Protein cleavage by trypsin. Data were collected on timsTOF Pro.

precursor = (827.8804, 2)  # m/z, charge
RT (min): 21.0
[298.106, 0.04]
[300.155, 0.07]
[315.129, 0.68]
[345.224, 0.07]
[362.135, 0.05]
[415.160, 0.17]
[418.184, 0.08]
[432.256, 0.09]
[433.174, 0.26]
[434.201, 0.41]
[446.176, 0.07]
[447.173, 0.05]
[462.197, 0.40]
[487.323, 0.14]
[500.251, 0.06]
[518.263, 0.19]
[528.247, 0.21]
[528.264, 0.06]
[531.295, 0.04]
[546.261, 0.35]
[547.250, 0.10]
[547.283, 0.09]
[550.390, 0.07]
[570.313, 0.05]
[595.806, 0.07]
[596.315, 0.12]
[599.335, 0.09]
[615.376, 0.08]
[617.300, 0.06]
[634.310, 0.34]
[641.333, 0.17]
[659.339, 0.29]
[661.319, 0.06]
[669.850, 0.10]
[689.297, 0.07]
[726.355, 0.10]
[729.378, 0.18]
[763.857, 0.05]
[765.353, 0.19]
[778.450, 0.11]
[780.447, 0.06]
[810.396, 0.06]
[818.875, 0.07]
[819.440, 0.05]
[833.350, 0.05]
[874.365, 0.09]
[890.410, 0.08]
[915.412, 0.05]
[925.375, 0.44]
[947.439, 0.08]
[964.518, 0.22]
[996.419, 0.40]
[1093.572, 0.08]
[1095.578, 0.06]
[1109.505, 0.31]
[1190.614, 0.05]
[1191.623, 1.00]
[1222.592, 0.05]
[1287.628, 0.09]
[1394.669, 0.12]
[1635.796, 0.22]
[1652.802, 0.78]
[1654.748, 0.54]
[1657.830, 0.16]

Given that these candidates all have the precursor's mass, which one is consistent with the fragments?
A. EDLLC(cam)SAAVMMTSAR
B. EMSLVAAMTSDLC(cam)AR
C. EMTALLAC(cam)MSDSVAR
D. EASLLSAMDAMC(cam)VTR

Option C.

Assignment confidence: 0.99
Explained peaks: y3 = 345.224 | b3 = 362.135 | b4-H2O = 415.160 | y4 = 432.256 | b4 = 433.174 | a5 = 518.263 | b5-H2O = 528.247 | b5 = 546.261 | y5 = 547.283 | y6 = 634.310 | b6-H2O = 641.333 | b6 = 659.339 | y7 = 765.353 | precursor-H2O^2 = 818.875 | b8 = 890.410 | y8 = 925.375 | y9 = 996.419 | y10 = 1109.505 | y11 = 1222.592 | y13 = 1394.669 | precursor = 1654.748
Probably co-isolated: AQDFPEWYQQVIK (2+, m/z 826.41): b3 = 315.129 | b4 = 462.197 | y4 = 487.323 | y5 = 615.376 | b7 = 874.365 | y7 = 964.518 | y9 = 1190.614